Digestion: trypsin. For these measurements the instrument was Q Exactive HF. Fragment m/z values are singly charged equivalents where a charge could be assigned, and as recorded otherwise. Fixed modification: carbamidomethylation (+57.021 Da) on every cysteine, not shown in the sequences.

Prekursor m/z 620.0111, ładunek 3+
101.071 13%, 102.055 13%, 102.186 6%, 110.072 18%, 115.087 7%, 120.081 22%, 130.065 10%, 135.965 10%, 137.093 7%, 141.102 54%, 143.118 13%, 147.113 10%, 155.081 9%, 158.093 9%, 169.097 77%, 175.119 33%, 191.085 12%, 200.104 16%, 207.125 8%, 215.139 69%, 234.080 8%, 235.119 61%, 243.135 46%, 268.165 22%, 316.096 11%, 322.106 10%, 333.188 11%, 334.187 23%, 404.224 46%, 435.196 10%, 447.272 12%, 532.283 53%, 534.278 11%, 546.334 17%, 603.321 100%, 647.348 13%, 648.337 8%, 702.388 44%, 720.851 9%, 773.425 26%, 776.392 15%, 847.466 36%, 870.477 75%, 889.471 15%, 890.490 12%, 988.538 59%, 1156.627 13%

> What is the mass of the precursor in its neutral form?
The m/z less the proton mass (1.00728), all multiplied by 3, is 1857.011 Da.

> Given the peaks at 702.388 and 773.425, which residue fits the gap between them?
That is a gap of 71.037, so it matches alanine (A) (residue mass 71.037).

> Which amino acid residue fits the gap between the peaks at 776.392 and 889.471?
Gap: 113.079 | Match: leucine or isoleucine (L/I) | Residue mass: 113.084

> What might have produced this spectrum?
LEAEPHVLVPAVAQASAR (prob. 0.99)

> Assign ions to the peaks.
101.071 = imm Q, 102.055 = imm E, 110.072 = imm H, 141.102 = internal PA-CO, 158.093 = y1-NH3, 169.097 = internal PA, 175.119 = y1, 200.104 = internal AQ, 207.125 = internal PH-CO, 215.139 = a2, 235.119 = internal PH, 243.135 = b2, 268.165 = internal VPA, 333.188 = y3, 334.187 = internal PHV, 404.224 = y4, 435.196 = internal AEPH, 447.272 = internal PHVL, 532.283 = y5, 546.334 = internal PHVLV, 603.321 = y6, 702.388 = y7, 773.425 = y8, 776.392 = b7, 870.477 = y9, 889.471 = b8, 988.538 = b9, 1156.627 = b11

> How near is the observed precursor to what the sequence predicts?
With a calculated m/z of 620.0109, the error comes to +0.3 ppm.

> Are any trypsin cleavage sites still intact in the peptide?
Missed sites: 0.

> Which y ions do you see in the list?
y1, y3, y4, y5, y6, y7, y8 and y9.

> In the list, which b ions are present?
b2, b7, b8, b9 and b11.